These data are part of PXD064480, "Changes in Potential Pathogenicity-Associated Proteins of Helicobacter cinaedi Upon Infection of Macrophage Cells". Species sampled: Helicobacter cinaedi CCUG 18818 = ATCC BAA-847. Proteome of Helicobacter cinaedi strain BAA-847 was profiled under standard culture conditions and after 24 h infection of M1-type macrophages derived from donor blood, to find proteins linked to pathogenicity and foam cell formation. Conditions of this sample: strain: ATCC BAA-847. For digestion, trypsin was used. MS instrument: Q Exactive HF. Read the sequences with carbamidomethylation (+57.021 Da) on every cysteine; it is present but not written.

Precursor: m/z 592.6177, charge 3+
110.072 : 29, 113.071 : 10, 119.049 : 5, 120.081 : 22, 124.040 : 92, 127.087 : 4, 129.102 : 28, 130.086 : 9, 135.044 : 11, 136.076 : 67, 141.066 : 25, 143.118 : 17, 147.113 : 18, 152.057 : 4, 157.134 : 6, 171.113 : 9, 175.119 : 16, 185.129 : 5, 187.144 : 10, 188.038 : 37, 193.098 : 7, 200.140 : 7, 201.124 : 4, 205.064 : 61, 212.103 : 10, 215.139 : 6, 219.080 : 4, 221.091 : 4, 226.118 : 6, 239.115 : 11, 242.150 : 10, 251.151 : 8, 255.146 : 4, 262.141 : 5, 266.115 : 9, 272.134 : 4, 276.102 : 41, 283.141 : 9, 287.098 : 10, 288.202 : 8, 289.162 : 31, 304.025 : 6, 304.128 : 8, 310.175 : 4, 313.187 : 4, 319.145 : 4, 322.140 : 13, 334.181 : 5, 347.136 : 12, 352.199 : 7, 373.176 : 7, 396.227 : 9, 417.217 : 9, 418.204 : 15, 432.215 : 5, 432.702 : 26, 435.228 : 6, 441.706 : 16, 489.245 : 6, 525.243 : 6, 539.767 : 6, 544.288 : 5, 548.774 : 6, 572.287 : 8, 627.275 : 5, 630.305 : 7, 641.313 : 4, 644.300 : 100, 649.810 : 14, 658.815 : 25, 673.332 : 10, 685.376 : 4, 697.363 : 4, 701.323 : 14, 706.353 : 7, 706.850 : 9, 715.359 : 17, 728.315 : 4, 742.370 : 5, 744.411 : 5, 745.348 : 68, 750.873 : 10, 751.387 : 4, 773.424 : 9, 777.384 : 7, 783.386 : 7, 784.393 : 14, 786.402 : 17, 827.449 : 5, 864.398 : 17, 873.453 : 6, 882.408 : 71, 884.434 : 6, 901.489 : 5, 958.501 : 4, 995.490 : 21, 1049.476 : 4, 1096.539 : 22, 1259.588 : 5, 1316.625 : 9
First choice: GM[+15.9949]AALGYTLHTPEENR (prob. 99%)
Modifications: oxidation on M2; Error: +0.2 ppm; Matched intensity: 68%; Bond coverage: 13 of 15; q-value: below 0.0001; Source protein: ATP-dependent zinc metalloprotease FtsH (ftsH_2, A0AAI8ML69); Protein's organism: Helicobacter cinaedi; Observed mass: 1774.831 Da; Residues the ladder does not order: G1-M2, P12-E13
Explained peaks:
| m/z | ion |
|---|---|
| 110.07 | H immonium |
| 136.08 | Y immonium |
| 141.07 | b(2)-CH4SO |
| 143.12 | int LG-CO |
| 157.13 | int AL-CO |
| 171.11 | int LG |
| 175.12 | y(1) |
| 185.13 | int AL |
| 187.14 | int TL-CO |
| 193.10 | int GY-CO |
| 205.06 | b(2) |
| 212.10 | b(3)-CH4SO |
| 215.14 | int TL |
| 219.08 | int M[+15.9949]A |
| 221.09 | int GY |
| 239.12 | int HT |
| 242.15 | int ALG |
| 251.15 | int LH |
| 272.13 | y(2)-NH3 |
| 276.10 | b(3) |
| 283.14 | b(4)-CH4SO |
| 289.16 | y(2) |
| 304.13 | int GYT-H2O |
| 313.19 | int AALG |
| 319.15 | a(4) |
| 322.14 | int GYT |
| 347.14 | b(4) |
| 352.20 | int TLH |
| 373.18 | y(6)^2 |
| 396.23 | b(5)-CH4SO |
| 418.20 | y(3) |
| 432.70 | y(7)-H2O^2 |
| 435.23 | int LGYT |
| 441.71 | y(7)^2 |
| 489.25 | y(8)-H2O^2 |
| 539.77 | y(9)-H2O^2 |
| 548.77 | y(9)^2 |
| 627.28 | y(5)-NH3 |
| 630.31 | y(10)^2 |
| 644.30 | y(5) |
| 649.81 | y(11)-H2O^2 |
| 658.82 | y(11)^2 |
| 706.35 | y(12)-H2O^2 |
| 706.85 | y(12)-NH3^2 |
| 715.36 | y(12)^2 |
| 728.32 | y(6)-NH3 |
| 745.35 | y(6) |
| 750.87 | y(13)^2 |
| 777.38 | y(14)-H2O^2 |
| 786.40 | y(14)^2 |
| 864.40 | y(7)-H2O |
| 882.41 | y(7) |
| 995.49 | y(8) |
| 1096.54 | y(9) |
| 1316.63 | y(11) |